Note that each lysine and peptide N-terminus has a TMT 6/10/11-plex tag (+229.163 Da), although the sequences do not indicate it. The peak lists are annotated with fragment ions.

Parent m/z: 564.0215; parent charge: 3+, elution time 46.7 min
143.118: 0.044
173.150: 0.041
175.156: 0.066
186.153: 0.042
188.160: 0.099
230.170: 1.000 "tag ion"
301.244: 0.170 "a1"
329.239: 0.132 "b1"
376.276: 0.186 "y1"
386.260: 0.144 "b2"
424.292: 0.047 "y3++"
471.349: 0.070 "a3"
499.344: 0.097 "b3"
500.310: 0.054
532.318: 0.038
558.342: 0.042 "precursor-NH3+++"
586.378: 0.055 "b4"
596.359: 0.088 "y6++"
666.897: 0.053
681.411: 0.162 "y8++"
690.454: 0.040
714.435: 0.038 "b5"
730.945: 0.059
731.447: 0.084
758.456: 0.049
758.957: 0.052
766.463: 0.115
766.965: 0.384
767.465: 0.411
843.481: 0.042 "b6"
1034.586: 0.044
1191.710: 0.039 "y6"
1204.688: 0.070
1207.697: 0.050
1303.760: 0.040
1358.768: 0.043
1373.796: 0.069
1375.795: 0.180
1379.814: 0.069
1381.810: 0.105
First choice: VGISQENKK
Confidence in the match: 0.99
Mods: only the fixed ones | Calculated monoisotopic mass: 1689.0394 Da | Matched intensity: 50% | Bonds covered: 7 of 8 | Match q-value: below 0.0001 | From protein: PSME3-interacting protein (PSME3IP1, Q9GZU8) | Taxon: Homo sapiens | Order not fixed by the main ion series: N7-K8

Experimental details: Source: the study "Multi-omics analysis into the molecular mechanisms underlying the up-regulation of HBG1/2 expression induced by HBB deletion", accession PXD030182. Source organism: Homo sapiens. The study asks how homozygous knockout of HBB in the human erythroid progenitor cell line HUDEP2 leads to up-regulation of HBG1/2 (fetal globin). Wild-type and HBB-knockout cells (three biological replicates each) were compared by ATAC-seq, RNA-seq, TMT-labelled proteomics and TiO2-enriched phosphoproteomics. Sample details: strain: HUDEP2; material: cells; mixed conditions: wild type and HBB knockout. The digesting enzyme was trypsin. Fragmentation was carried out by HCD, with LTQ Orbitrap as the instrument.